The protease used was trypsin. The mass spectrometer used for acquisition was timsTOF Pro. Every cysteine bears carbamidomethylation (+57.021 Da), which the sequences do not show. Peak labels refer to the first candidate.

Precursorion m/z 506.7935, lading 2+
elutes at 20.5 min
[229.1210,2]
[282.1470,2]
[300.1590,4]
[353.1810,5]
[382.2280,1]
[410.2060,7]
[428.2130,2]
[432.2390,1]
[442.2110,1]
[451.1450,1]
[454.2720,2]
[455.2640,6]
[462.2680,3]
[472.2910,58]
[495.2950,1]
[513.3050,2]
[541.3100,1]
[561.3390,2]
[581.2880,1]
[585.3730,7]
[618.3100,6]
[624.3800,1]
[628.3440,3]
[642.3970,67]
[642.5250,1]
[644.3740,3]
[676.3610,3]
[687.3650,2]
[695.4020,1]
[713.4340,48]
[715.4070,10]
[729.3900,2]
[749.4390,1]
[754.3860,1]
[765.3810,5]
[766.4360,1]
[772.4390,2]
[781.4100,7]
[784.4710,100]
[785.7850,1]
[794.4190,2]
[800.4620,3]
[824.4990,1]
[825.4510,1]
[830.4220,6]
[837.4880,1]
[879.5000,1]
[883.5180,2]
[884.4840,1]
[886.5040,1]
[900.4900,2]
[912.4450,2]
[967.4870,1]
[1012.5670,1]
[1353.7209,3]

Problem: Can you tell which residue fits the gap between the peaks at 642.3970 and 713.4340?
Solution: Subtraction gives 71.0370, which matches the residue mass of alanine (A) (71.0371).

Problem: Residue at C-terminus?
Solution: R, that is, arginine.

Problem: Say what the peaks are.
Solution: y4 (472.2910), y5 (585.3730), y6 (642.3970), y7 (713.4340), y8 (784.4710), b2 (229.1210), b3 (300.1590), b5 (428.2130), b6 (541.3100), y4-H2O (454.2720), y4-NH3 (455.2640), y6-H2O (624.3800), b3-H2O (282.1470), b4-H2O (353.1810), b5-H2O (410.2060), a6 (513.3050)

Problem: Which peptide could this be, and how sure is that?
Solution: EVAAGIPLSR
Probability correct: 99%
Other possibilities: none in contention

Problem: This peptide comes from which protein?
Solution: palmitoyl-protein hydrolase (L915_03242, W2HG95), residues 124 to 133; the same sequence is also encoded elsewhere (other genes: 3).

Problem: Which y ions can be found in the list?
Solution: y4, y5, y6, y7 and y8.

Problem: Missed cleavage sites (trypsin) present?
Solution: None were missed.